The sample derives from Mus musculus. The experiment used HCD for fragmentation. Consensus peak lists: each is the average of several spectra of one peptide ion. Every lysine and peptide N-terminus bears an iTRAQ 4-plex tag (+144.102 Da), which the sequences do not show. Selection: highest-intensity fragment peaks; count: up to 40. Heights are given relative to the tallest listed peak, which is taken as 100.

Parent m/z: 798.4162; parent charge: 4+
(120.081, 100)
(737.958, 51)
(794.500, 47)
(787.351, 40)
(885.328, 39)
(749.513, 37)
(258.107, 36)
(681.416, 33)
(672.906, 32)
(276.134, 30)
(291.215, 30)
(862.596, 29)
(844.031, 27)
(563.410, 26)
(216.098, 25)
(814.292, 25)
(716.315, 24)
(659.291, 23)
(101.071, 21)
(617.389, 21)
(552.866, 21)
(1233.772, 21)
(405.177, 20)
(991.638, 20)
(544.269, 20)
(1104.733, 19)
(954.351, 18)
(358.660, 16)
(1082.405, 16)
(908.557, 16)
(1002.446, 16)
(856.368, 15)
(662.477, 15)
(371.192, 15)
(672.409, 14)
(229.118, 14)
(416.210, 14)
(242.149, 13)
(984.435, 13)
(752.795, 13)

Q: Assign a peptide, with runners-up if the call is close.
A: AMS(ph)QDGASQFQEVILQELELSVKK [99%]

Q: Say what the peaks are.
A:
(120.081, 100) imm(F)
(737.958, 51) y10 2+
(794.500, 47) y11 2+
(787.351, 40) b7-H3PO4
(885.328, 39) b7
(749.513, 37) y4
(258.107, 36) internal-QE
(681.416, 33) y9 2+
(672.906, 32) y9-NH3 2+
(276.134, 30) internal-QF
(291.215, 30) y1
(862.596, 29) y5
(844.031, 27) y12 2+
(563.410, 26) y2
(216.098, 25) internal-SQ
(814.292, 25) b6
(716.315, 24) b6-H3PO4
(659.291, 23) b5-H3PO4
(101.071, 21) imm(Q)
(617.389, 21) y8 2+
(552.866, 21) y7 2+
(1233.772, 21) y8
(405.177, 20) internal-FQE
(991.638, 20) y6
(544.269, 20) b4-H3PO4
(1104.733, 19) y7
(954.351, 18) b8-H2O
(358.660, 16) unknown
(1082.405, 16) b9-H2O
(908.557, 16) y13 2+
(1002.446, 16) b9-H3PO4
(856.368, 15) unknown
(662.477, 15) y3
(371.192, 15) internal-LQE
(672.409, 14) y9-H2O 2+
(229.118, 14) internal-EV
(416.210, 14) b3-H3PO4
(242.149, 13) internal-LQ
(984.435, 13) unknown
(752.795, 13) unknown

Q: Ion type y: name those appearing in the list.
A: y1, y2, y3, y4, y5, y6, y7, y8, y9, y10, y11, y12 and y13.

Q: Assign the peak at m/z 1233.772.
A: m/z 1233.772 is assigned as y8, that is, the last 8 residues (ELELSVKK), charge 1+.

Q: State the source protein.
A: UTP--glucose-1-phosphate uridylyltransferase (Ugp2, Q91ZJ5), residues 11 to 34.